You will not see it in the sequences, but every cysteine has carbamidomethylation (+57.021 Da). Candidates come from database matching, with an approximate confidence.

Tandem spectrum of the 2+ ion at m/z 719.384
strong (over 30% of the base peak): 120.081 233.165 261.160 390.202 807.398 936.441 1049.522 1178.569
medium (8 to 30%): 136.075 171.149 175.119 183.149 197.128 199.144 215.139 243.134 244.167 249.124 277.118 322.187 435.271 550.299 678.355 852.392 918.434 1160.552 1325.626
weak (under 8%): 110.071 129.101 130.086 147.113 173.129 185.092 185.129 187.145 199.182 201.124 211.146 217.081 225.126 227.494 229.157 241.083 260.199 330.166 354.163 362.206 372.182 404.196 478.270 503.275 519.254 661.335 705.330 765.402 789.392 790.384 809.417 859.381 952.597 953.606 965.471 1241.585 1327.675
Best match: LQ[Deamidated]FRDVAGDIFR
Reliability: 0.75
Runners-up: LQFRDVAGDIFR via the M+1 peak 0.10
Source protein: Glucose-6-phosphate 1-dehydrogenase (G6PD, A0AAA9SCJ6)
Protein positions: 441-452
Measured neutral mass: 1436.753 Da
Peaks accounted for, assuming the first: {"175.119": "y1", "322.187": "y2", "435.271": "y3", "550.299": "y4", "678.355": "y6", "243.134": "b2", "390.202": "b3", "661.335": "b5", "225.126": "b2-H2O", "215.139": "a2", "362.206": "a3", "120.081": "immonium F"}

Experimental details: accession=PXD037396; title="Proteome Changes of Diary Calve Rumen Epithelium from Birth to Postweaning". The specimen is from Bos taurus. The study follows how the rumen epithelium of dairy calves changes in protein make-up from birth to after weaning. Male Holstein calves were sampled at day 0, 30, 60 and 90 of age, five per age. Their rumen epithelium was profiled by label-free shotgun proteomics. Sample details: strain: Holstein; material: rumen epithelium. Peptides were produced with trypsin as the protease. Measured on Q Exactive HF (HCD).